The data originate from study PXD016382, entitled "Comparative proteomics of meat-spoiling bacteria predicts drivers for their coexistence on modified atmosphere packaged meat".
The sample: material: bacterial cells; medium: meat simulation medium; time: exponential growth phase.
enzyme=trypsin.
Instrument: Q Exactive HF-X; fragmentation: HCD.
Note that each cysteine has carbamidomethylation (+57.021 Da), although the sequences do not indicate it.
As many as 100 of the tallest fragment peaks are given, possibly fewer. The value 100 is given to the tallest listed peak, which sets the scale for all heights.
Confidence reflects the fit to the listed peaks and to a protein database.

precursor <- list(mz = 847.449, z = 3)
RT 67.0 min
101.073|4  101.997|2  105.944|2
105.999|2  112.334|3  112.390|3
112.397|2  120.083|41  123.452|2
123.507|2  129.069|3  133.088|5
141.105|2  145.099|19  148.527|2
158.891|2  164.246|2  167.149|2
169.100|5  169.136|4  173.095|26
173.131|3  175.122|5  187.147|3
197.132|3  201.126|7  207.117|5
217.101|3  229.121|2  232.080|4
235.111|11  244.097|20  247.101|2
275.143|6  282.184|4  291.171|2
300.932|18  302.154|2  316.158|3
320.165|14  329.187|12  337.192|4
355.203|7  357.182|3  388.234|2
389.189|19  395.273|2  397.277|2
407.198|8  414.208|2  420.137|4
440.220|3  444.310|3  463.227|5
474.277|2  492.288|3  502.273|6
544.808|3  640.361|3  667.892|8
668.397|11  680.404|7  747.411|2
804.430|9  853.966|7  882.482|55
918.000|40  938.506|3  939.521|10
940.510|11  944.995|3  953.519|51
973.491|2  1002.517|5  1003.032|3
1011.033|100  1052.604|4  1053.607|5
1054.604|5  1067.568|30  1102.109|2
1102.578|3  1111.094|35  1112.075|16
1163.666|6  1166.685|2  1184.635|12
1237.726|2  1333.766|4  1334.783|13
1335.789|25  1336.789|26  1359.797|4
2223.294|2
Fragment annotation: [(101.073, "AG-CO internal"), (120.083, "imm. F"), (129.069, "AG internal"), (145.099, "a2"), (173.095, "b2"), (173.131, "SI-CO internal"), (175.122, "y1"), (201.126, "SI internal"), (207.117, "FS-CO internal"), (217.101, "FS-H2O internal"), (229.121, "ID internal"), (235.111, "FS internal"), (302.154, "b3-H2O"), (320.165, "b3"), (389.189, "b4-H2O"), (407.198, "b4"), (444.310, "y3"), (463.227, "FSID internal"), (502.273, "b5-H2O"), (544.808, "y9++"), (747.411, "y12++"), (804.430, "y13++"), (853.966, "y14++"), (882.482, "y15++"), (918.000, "y16++"), (944.995, "y17-NH3++"), (953.519, "y17++"), (1002.517, "y18-NH3++"), (1011.033, "y18++"), (1067.568, "y19++"), (1102.578, "y20-NH3++"), (1111.094, "y20++"), (1184.635, "y21++")]
Matches:
#1 TAFSIDAAGVNYLETTLEAELRR, 0.99
Mods: none | Formula: C111H178N30O38 | Monoisotopic mass: 2539.2918 Da | Matched intensity: 62% | Bond coverage: 13 of 22 | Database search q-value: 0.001 | Precursor neutral mass: 2539.325 Da | Residues the ladder does not order: T1-A2, Y12-E14, T15-E20, L21-R22